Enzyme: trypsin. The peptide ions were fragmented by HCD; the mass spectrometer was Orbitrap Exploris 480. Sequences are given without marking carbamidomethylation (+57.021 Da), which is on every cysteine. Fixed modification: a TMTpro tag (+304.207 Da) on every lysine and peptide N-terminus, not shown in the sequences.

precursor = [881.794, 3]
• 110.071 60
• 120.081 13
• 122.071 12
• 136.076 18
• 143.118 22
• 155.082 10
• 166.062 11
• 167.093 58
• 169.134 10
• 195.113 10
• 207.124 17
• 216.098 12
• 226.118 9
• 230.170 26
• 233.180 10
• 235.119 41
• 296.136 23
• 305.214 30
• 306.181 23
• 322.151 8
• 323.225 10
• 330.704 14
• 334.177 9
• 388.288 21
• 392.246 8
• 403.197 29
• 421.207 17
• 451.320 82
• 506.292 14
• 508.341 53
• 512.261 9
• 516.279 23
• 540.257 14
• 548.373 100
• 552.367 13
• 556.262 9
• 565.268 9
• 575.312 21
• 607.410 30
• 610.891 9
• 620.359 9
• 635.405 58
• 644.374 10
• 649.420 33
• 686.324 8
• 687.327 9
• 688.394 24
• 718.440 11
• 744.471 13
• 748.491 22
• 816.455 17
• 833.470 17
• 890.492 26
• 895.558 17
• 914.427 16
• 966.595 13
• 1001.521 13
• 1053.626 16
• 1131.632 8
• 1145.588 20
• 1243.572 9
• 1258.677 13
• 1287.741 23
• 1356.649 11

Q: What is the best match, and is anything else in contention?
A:
* SNS[Phospho]LQNTNIPHSAFISPK [firm]

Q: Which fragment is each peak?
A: 110.07 imm(H), 120.08 imm(F), 207.12 internal-PH-CO, 216.10 internal-NT, 235.12 internal-PH, 296.14 internal-HSA, 305.21 intact tag, 322.15 internal-PHS, 392.25 b1, 451.32 y1, 506.29 b2, 540.26 internal-PHSAF, 548.37 y2, 575.31 b3-H3PO4, 635.41 y3, 644.37 y9++, 688.39 b4-H3PO4, 748.49 y4, 816.46 b5-H3PO4, 895.56 y5, 914.43 b5, 966.60 y6, 1053.63 y7, 1145.59 b8-H3PO4, 1243.57 b8, 1258.68 b9-H3PO4, 1287.74 y9, 1356.65 b9

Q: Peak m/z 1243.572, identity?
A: Ion: b8. m/z: 1243.572. Corresponds to the first 8 residues (SNSLQNTN), charge 1+.